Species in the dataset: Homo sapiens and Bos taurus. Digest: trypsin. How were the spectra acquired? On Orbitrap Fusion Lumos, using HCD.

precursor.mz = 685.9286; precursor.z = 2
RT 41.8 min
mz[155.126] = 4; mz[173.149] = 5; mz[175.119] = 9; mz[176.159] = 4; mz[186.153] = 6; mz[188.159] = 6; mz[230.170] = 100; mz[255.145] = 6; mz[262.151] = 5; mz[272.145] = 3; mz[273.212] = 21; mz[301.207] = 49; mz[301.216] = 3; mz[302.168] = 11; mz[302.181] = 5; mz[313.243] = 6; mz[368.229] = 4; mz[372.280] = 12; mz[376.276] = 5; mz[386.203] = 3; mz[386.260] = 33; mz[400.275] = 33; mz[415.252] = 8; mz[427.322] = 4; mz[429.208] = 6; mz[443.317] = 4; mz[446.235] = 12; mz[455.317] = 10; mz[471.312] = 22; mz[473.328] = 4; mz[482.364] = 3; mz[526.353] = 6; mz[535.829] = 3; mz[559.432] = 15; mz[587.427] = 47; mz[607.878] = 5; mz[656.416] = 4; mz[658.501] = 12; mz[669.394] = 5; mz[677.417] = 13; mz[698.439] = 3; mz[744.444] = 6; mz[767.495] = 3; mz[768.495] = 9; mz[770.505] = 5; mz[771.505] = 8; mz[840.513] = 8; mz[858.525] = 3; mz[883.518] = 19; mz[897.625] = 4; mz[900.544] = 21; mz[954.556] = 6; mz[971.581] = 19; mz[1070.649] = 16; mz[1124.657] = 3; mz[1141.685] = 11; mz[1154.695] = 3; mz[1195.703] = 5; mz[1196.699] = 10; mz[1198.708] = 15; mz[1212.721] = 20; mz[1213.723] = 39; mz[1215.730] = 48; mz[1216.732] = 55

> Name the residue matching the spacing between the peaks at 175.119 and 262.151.
With a residue mass of 87.032, serine (S) matches the gap of 87.032.

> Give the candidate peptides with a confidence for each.
* (+229.16)-AVAPK(+229.16)PSSR, 0.99

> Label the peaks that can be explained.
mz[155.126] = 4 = ?; mz[173.149] = 5 = ?; mz[175.119] = 9 = y1; mz[176.159] = 4 = ?; mz[186.153] = 6 = ?; mz[188.159] = 6 = ?; mz[230.170] = 100 = whole tag; mz[255.145] = 6 = ?; mz[262.151] = 5 = y2; mz[272.145] = 3 = ?; mz[273.212] = 21 = a1; mz[301.207] = 49 = b1; mz[301.216] = 3 = ?; mz[302.168] = 11 = ?; mz[302.181] = 5 = ?; mz[313.243] = 6 = ?; mz[368.229] = 4 = ?; mz[372.280] = 12 = a2; mz[376.276] = 5 = ?; mz[386.203] = 3 = ?; mz[386.260] = 33 = ?; mz[400.275] = 33 = b2; mz[415.252] = 8 = ?; mz[427.322] = 4 = ?; mz[429.208] = 6 = y4-NH3; mz[443.317] = 4 = a3; mz[446.235] = 12 = y4; mz[455.317] = 10 = ?; mz[471.312] = 22 = b3; mz[473.328] = 4 = ?; mz[482.364] = 3 = ?; mz[526.353] = 6 = internal-APK(+229.16); mz[535.829] = 3 = y8++; mz[559.432] = 15 = ?; mz[587.427] = 47 = ?; mz[607.878] = 5 = ?; mz[656.416] = 4 = ?; mz[658.501] = 12 = ?; mz[669.394] = 5 = ?; mz[677.417] = 13 = precursor-NH3++; mz[698.439] = 3 = ?; mz[744.444] = 6 = ?; mz[767.495] = 3 = ?; mz[768.495] = 9 = ?; mz[770.505] = 5 = ?; mz[771.505] = 8 = ?; mz[840.513] = 8 = ?; mz[858.525] = 3 = ?; mz[883.518] = 19 = y6-NH3; mz[897.625] = 4 = ?; mz[900.544] = 21 = y6; mz[954.556] = 6 = y7-NH3; mz[971.581] = 19 = y7; mz[1070.649] = 16 = y8; mz[1124.657] = 3 = ?; mz[1141.685] = 11 = ?; mz[1154.695] = 3 = ?; mz[1195.703] = 5 = ?; mz[1196.699] = 10 = ?; mz[1198.708] = 15 = ?; mz[1212.721] = 20 = ?; mz[1213.723] = 39 = ?; mz[1215.730] = 48 = ?; mz[1216.732] = 55 = ?

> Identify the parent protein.
NADH dehydrogenase [ubiquinone] iron-sulfur protein 7, mitochondrial (NDUFS7, O75251, Homo sapiens), residues 51 to 59.